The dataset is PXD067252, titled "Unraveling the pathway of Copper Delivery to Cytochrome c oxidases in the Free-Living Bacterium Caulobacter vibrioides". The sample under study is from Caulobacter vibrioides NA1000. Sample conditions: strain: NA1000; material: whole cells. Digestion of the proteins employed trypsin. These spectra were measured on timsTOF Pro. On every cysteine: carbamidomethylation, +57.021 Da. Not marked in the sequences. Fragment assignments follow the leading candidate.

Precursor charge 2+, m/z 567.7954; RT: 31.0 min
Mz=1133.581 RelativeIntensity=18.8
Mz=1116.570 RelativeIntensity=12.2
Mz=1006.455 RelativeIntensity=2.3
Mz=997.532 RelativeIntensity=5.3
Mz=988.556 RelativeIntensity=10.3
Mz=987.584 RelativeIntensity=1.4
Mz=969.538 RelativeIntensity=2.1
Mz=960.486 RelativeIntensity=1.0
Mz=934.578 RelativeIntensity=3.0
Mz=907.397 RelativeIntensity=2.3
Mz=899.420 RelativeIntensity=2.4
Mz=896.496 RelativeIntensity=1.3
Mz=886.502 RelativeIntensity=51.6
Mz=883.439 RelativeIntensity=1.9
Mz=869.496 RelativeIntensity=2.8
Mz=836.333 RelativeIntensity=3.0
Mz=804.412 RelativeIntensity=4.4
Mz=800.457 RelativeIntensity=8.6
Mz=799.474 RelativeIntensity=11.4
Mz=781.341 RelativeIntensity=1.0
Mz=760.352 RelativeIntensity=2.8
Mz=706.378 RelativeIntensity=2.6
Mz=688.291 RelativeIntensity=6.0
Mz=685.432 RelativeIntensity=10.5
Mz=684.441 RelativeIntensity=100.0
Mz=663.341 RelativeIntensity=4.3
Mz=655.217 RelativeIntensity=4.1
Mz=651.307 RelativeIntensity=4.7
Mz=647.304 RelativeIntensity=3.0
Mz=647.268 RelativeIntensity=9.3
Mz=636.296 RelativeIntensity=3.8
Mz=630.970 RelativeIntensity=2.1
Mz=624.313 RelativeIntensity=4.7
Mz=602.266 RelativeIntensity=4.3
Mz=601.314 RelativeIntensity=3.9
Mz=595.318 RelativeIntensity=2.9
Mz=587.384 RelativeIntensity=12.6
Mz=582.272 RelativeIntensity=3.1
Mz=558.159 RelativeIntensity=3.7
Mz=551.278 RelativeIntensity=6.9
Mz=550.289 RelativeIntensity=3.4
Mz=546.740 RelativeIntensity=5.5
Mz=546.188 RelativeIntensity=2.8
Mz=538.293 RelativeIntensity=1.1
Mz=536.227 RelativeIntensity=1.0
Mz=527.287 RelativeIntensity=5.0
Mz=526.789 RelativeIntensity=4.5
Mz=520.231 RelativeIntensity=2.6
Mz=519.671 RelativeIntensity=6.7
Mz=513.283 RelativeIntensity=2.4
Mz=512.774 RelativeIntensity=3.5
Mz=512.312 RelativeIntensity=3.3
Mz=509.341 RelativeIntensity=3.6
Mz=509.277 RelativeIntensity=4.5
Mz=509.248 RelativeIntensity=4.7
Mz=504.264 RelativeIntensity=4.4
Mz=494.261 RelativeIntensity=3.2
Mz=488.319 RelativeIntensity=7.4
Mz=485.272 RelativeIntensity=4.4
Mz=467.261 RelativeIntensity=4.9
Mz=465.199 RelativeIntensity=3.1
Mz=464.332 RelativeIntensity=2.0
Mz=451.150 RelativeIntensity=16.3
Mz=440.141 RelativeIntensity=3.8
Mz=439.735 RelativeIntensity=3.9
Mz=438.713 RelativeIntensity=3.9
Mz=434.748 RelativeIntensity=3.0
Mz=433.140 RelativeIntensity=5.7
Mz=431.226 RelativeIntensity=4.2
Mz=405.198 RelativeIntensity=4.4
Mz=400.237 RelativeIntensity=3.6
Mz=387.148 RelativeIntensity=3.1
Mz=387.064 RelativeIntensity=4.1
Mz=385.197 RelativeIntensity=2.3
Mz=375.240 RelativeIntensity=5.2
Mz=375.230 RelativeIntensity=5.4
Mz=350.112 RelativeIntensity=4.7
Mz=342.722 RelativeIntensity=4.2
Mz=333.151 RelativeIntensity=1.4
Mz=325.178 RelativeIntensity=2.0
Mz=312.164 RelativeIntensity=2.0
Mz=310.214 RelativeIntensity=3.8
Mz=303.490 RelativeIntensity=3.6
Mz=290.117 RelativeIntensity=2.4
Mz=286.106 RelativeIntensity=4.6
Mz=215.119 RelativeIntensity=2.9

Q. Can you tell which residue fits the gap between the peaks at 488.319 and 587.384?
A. The spacing comes out at 99.065. That corresponds to valine (V), residue mass 99.068.

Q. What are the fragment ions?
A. 375.230 (y3 +SIR), 488.319 (y4 +L), 587.384 (y5 +V), 684.441 (y6 +P), 342.722 (y6++), 799.474 (y7 +D), 400.237 (y7++), 886.502 (y8 +S), 451.150 (b4), 647.268 (b6 +PV), 760.352 (b7 +L), 960.486 (b9 +SI), 434.748 (y8-H2O++), 969.538 (y9-H2O), 485.272 (y9-H2O++), 387.148 (b4-CH4SO), 433.140 (b4-H2O), 310.214 (internal PVL)

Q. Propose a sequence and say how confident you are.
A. M(ox)TSDPVLSIR
Confidence: 99%
Other candidates: none found

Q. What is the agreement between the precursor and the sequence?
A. The mass error is +1.0 ppm, as the calculated m/z is 567.7948.

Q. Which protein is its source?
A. Phosphonates import ATP-binding protein PhnC (phnC, Q9AB70), residues 1 to 10.

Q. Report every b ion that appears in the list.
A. b4, b6, b7 and b9.

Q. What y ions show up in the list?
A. y3, y4, y5, y6, y7 and y8.